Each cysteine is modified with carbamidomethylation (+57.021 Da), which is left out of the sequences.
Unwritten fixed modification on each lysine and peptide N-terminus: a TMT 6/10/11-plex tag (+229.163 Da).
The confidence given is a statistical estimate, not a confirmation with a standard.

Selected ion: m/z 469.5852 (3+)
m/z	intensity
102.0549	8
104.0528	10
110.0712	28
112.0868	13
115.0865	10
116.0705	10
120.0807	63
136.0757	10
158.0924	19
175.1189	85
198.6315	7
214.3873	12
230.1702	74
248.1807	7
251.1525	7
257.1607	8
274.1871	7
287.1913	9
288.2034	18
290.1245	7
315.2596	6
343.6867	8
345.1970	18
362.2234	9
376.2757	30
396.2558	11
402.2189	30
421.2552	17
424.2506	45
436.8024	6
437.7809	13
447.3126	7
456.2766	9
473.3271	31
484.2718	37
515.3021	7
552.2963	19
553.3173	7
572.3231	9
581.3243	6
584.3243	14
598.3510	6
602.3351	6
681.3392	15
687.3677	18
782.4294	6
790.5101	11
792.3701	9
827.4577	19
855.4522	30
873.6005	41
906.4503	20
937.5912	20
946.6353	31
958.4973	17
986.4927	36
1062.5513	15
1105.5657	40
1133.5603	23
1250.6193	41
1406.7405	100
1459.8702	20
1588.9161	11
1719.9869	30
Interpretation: DRPQEMFVR
Reliability: confident, 99%
Mods: only the fixed ones
Chemical formula: C58[13C]4H100N17[15N]O17S
Calculated mass: 1405.7339 Da
Error: -0.1 ppm
Intensity explained: 55%
Bond coverage: 8 of 8
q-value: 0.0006
From protein: Transmembrane protein 186 (TMEM186, Q96B77)
Organism: Homo sapiens
Observed mass: 1405.734 Da
Order not fixed by the main ion series: none
Fragment matches:
| m/z | ion |
|---|---|
| 102.0549 | E immonium |
| 104.0528 | M immonium |
| 112.0868 | R-NH3 immonium |
| 120.0807 | F immonium |
| 158.0924 | y1-NH3 |
| 175.1189 | y1 |
| 230.1702 | whole tag |
| 251.1525 | b2++ |
| 257.1607 | y2-NH3 |
| 274.1871 | y2 |
| 345.1970 | b1 |
| 421.2552 | y3 |
| 484.2718 | b2-NH3 |
| 552.2963 | y4 |
| 581.3243 | b3-NH3 |
| 598.3510 | b3 |
| 681.3392 | y5 |
| 792.3701 | y6-NH3 |
| 827.4577 | a5 |
| 855.4522 | b5 |
| 906.4503 | y7 |
| 958.4973 | a6 |
| 986.4927 | b6 |
| 1062.5513 | y8 |
| 1105.5657 | a7 |
| 1133.5603 | b7 |
| 1406.7405 | prec |

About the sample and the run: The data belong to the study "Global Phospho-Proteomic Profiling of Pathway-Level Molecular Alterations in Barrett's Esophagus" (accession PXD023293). The sample was taken from Homo sapiens. Biopsies lysed in 8 M urea, homogenized, reduced/alkylated, trypsin digested, TMT-11plex labelled and pooled; offline reverse-phase fractionation (discovery cohort); TiO2 phosphopeptide enrichment; Easy nLC 1200 nanoflow LC on Q Exactive HF-X, HCD; MaxQuant search. Recorded for this sample: material: esophageal biopsy; multiplexed: Barrett's esophagus, paired adjacent normal and non-Barrett's control biopsies. The sample was digested using trypsin. The mass spectrometer used for acquisition was Q Exactive HF-X. Multiply charged fragments may be listed at their singly charged m/z, since the data were charge-deconvoluted.